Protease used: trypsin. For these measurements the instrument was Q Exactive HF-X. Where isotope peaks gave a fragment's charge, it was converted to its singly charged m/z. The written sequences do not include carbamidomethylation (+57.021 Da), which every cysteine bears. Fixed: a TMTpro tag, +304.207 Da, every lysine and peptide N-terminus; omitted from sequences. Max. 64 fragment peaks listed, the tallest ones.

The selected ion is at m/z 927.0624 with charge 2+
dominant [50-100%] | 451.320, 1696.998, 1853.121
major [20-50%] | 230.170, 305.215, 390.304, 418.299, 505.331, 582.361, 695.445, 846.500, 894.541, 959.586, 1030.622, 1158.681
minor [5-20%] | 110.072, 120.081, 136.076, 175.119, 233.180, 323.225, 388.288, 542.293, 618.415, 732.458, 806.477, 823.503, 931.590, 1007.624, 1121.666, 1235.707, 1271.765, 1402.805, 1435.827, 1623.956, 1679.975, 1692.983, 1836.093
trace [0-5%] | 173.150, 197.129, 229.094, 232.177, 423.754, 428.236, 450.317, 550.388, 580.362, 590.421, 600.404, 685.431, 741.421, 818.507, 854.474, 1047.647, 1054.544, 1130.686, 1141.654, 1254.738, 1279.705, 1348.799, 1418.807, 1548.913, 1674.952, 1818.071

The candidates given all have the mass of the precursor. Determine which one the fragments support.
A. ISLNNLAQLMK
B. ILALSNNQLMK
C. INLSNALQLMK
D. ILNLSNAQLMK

A; ISLNNLAQLMK. The b and y ions that match come to 20 for A, 10 for B, 14 for C and 12 for D.

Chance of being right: 99%
Assigned peaks: int NN (229.094), intact tag (305.215), a(1) (390.304), b(1) (418.299), y(1) (451.320), b(2) (505.331), y(2) (582.361), a(3) (590.421), b(3)-18 (600.404), b(3) (618.415), y(3) (695.445), b(4) (732.458), y(4)-17 (806.477), a(5) (818.507), y(4) (823.503), b(5) (846.500), y(5) (894.541), a(6) (931.590), b(6) (959.586), y(6) (1007.624), b(7) (1030.622), y(7) (1121.666), a(8) (1130.686), b(8)-17 (1141.654), b(8) (1158.681), y(8) (1235.707), b(9)-17 (1254.738), b(9) (1271.765), y(9) (1348.799), b(10) (1402.805), y(10)-17 (1418.807), y(10) (1435.827), precursor (1853.121)